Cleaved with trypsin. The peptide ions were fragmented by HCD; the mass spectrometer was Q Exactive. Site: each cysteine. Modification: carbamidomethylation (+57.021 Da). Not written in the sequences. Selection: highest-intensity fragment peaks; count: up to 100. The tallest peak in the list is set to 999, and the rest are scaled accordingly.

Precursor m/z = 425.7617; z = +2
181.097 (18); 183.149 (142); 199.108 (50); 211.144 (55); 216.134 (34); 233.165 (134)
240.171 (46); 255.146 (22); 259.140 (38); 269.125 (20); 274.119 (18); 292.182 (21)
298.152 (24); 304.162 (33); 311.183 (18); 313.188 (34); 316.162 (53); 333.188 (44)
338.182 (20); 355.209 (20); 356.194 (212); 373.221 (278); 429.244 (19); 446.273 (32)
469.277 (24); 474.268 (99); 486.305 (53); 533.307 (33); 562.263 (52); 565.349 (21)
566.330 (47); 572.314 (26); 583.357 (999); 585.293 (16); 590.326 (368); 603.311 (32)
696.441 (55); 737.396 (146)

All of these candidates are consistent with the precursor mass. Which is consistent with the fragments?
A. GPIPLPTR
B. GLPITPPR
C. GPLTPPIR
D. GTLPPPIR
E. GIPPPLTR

The answer is A.

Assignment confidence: 0.99
Peak annotations: 181.097 int PT-18 | 183.149 int PI-28 | 199.108 int PT | 211.144 int PI | 240.171 a_3 | 259.140 y_2-17 | 292.182 y_5^2+ | 355.209 y_3-18 | 356.194 y_3-17 | 373.221 y_3 | 469.277 y_4-17 | 486.305 y_4 | 565.349 y_5-18 | 566.330 y_5-17 | 583.357 y_5 | 696.441 y_6
Looks chimeric with: LFGSIGTR, 2+, precursor 425.74. Ions: 333.188 y_3 | 446.273 y_4 | 533.307 y_5 | 590.326 y_6 | 737.396 y_7